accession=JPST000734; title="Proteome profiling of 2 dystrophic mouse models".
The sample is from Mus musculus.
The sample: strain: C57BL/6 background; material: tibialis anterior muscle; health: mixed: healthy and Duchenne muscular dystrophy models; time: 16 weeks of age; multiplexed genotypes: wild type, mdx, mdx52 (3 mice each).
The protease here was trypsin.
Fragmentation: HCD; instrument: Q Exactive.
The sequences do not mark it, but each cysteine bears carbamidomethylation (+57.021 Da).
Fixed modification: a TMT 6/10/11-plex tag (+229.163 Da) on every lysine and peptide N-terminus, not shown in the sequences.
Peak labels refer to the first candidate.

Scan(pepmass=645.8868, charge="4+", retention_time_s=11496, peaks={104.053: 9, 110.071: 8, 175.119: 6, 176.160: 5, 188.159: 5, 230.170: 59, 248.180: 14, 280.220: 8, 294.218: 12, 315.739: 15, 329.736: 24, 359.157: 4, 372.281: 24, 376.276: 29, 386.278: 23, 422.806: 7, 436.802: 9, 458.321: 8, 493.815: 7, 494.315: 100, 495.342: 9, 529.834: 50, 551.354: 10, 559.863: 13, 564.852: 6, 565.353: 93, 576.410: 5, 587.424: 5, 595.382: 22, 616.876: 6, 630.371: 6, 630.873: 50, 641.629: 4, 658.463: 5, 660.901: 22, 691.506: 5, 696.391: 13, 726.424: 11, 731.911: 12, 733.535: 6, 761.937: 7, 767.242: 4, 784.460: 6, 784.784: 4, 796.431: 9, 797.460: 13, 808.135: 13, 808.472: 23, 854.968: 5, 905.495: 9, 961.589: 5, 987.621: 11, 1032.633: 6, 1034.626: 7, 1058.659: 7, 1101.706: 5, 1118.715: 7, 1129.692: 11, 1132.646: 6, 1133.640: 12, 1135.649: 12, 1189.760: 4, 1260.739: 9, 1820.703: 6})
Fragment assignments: y1 +K = 376.276; y2 +K = 733.535; y4^2 +E(+14.02)L = 495.342; y5 +E = 1118.715; y5^2 = 559.863; y6 +A = 1189.760; y6^2 = 595.382; y7^2 +M = 660.901; y8^2 +M = 726.424; y9^2 +A = 761.937; y10^2 +A = 797.460; y11^2 +D = 854.968; y12^2 +T = 905.495; b1 +K = 587.424; b1^2 = 294.218; b2 +A = 658.463; b2^2 = 329.736; b3^2 +I = 386.278; b4^2 +T = 436.802; b5 +D = 987.621; b5^2 = 494.315; b6 +A = 1058.659; b6^2 = 529.834; b7 +A = 1129.692; b7^2 = 565.353; b8 +M = 1260.739; b8^2 = 630.873; b9^2 +M = 696.391; b10^2 +A = 731.911; b11^2 +E = 796.431; y5-NH3^2 = 551.354; a7 = 1101.706; precursor-NH3^4 = 641.629; int. TDAA = 359.157; immonium M = 104.053; whole tag = 230.170
Candidate: KAITDAAMMAEE(+14.02)LKK
Probability correct: 0.85
Mods: methylation on E12 | Formula: C103[13C]16H206N22[15N]4O31S2 | Monoisotopic mass: 2579.5202 Da | Precursor mass error: -0.8 ppm | Backbone bonds with an ion: 13 of 14